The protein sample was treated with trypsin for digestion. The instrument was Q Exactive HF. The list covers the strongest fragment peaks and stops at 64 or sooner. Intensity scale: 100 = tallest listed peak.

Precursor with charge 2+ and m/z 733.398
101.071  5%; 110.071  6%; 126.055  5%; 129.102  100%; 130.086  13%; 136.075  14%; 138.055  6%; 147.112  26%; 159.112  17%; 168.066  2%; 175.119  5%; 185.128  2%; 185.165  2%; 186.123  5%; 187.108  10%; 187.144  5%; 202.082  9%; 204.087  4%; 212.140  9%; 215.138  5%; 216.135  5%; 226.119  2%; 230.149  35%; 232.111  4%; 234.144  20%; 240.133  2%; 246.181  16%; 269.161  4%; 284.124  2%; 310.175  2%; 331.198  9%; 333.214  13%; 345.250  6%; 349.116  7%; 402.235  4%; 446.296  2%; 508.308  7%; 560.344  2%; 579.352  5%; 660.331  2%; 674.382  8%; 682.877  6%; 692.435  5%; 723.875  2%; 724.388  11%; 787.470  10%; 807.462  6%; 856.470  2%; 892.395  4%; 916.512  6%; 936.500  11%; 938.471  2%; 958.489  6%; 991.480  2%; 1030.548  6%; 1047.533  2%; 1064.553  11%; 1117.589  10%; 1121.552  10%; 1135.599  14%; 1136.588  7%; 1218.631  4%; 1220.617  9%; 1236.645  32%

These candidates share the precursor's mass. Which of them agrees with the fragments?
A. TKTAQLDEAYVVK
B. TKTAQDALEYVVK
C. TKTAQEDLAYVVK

It is C, TKTAQEDLAYVVK. Tally of matched b and y ions: 16 for A, 15 for B and 18 for C.

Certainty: 0.99
Labelled peaks:
147.112  y1+
246.181  y2+
345.250  y3+
508.308  y4+
579.352  y5+
692.435  y6+
807.462  y7+
936.500  y8+
1064.553  y9+
1135.599  y10+
1236.645  y11+
682.877  y12++
230.149  b2+
331.198  b3+
402.235  b4+
958.489  b9+
1121.552  b10+
1220.617  b11+
129.102  y1-H2O+
130.086  y1-NH3+
1047.533  y9-NH3+
1117.589  y10-H2O+
1218.631  y11-H2O+
212.140  b2-H2O+
724.388  p-H2O++
185.128  int(LA)
101.071  immonium Q
136.075  immonium Y
Probable second peptide in the scan: SGGM(ox)SNELNNIVSK, 2+, precursor 733.35. Ions: b3+ 202.082, y2+ 234.144, y3+ 333.214, b4+ 349.116, y4+ 446.296, y5+ 560.344, y6+ 674.382, y7+ 787.470, y8+ 916.512, y9+ 1030.548